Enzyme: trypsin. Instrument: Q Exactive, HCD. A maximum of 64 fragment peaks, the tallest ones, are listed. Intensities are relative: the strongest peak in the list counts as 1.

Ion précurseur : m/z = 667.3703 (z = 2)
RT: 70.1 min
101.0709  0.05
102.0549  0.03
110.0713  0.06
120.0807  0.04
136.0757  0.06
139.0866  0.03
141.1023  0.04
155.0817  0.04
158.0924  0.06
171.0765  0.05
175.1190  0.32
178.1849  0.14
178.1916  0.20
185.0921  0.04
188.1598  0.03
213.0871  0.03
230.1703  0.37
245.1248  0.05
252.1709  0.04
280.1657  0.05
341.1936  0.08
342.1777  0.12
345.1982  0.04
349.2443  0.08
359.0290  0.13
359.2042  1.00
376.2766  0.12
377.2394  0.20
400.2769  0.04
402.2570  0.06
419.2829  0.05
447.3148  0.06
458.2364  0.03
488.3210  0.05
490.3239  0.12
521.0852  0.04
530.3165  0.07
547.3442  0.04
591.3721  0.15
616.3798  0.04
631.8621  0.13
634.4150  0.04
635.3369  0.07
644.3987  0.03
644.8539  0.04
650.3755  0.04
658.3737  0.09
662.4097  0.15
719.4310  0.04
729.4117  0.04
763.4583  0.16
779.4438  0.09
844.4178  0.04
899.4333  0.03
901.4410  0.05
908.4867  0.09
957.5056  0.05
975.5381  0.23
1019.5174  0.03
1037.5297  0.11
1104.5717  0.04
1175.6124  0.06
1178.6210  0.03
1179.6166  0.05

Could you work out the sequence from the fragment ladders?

Precursor record: m/z 667.3703 | charge 2+ | neutral mass 1332.726 Da.

y ions read from the C-terminal end; the starting point is water plus a proton (19.018):
y1 175.1190: +156.1012 = R
y3 359.2042: +184.0852 = a gap that may be P + S (this step gives no order)
y? 844.4178: +485.2136 = an unassigned stretch
y? 957.5056: +113.0878 = L/I
Subtract the last y ion from the whole peptide (MH+): 376.23 = F with the terminal +229.16

Here is the b series, read from the N-terminus and starting from a proton (1.007):
b1 377.2394: +376.2321 = F with the terminal +229.16
b2 490.3239: +113.0845 = L/I
b3 591.3721: +101.0482 = T
b4 662.4097: +71.0376 = A
b5 763.4583: +101.0486 = T
b7 975.5381: +212.0798 = a gap that may be D + P (this step gives no order)
Beyond the last b ion, up to the whole peptide (MH+, less water): 340.18 = an unassigned stretch

That gives (tmt)-FLTAT{212.0798}{184.0852}R; these steps do not settle the rest. L = Leu or Ile.

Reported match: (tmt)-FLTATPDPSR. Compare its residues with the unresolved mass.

PD weighs 212.080, for the gap of 212.0798.
PS weighs 184.085, for the gap of 184.0852.
Whole peptide: calculated 1332.724 Da, measured 1332.726.

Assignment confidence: almost certain, 99%
Matched peaks: 120.0807 [Imm-F] | 158.0924 [y1-NH3] | 175.1190 [y1] | 185.0921 [int(PS)] | 213.0871 [int(PD)] | 230.1703 [tag ion] | 245.1248 [y2-NH3] | 341.1936 [y3-H2O] | 342.1777 [y3-NH3] | 349.2443 [a1] | 359.2042 [y3] | 377.2394 [b1] | 490.3239 [b2] | 591.3721 [b3] | 634.4150 [a4] | 644.3987 [b4-H2O] | 662.4097 [b4] | 763.4583 [b5] | 844.4178 [y8] | 957.5056 [y9] | 975.5381 [b7]